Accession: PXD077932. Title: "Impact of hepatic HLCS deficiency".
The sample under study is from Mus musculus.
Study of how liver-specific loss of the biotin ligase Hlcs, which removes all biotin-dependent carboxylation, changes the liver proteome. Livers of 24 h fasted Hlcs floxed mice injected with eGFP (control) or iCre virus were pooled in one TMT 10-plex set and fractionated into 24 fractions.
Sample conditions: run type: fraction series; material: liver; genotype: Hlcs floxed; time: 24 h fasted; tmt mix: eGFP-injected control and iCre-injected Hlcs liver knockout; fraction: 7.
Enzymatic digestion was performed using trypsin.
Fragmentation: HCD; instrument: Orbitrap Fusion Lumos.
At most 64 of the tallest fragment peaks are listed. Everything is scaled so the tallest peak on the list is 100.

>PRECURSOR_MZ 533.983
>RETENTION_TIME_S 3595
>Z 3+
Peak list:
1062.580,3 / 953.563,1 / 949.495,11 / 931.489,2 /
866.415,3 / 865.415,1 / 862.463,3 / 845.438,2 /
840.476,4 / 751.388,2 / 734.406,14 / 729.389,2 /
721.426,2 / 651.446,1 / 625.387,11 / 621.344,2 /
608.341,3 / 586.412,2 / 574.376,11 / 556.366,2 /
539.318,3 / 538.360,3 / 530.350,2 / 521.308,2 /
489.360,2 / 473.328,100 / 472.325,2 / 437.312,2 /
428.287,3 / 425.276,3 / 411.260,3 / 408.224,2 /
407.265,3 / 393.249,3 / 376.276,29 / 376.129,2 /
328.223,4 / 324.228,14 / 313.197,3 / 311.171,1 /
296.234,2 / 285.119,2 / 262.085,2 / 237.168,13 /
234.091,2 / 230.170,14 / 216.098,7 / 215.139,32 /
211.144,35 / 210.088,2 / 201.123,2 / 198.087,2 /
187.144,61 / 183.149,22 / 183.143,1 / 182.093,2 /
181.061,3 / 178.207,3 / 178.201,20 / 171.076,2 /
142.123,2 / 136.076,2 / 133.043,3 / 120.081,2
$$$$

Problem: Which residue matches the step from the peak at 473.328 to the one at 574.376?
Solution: gap=101.048; residue=threonine (T); residue mass=101.048

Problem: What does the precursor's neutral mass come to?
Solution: Evaluating 3 × (m/z − 1.00728) gives 1598.927 Da.

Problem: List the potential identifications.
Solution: {"TIIPLISQC[Carbamidomethyl]TPK[TMT6plex]": "99%"}

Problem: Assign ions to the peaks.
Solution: imm C(cam) (133.043), internal-IP-CO (183.149), a_2 (187.144), internal-SQ-H2O (198.087), internal-IS (201.123), internal-IP (211.144), b_2 (215.139), internal-SQ (216.098), cleaved tag (230.170), internal-C[Carbamidomethyl]T-CO (234.091), y_2(2+) (237.168), internal-C[Carbamidomethyl]T (262.085), internal-IIP (324.228), b_3 (328.223), internal-SQC[Carbamidomethyl] (376.129), y_1 (376.276), b_4-H2O (407.265), internal-PLIS (411.260), b_4 (425.276), internal-IIPL (437.312), y_2 (473.328), b_5 (538.360), internal-PLISQ (539.318), y_3-H2O (556.366), y_3 (574.376), b_6 (651.446), y_4 (734.406), y_5-NH3 (845.438), y_5 (862.463), y_6-H2O (931.489), y_6 (949.495), y_7 (1062.580)

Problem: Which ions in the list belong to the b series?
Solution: b2, b3, b4, b5 and b6.

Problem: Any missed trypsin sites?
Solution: The peptide contains none.

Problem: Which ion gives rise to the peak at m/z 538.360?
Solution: At m/z 538.360 the ion is b_5, which denotes the first 5 residues (TIIPL), charge 1+.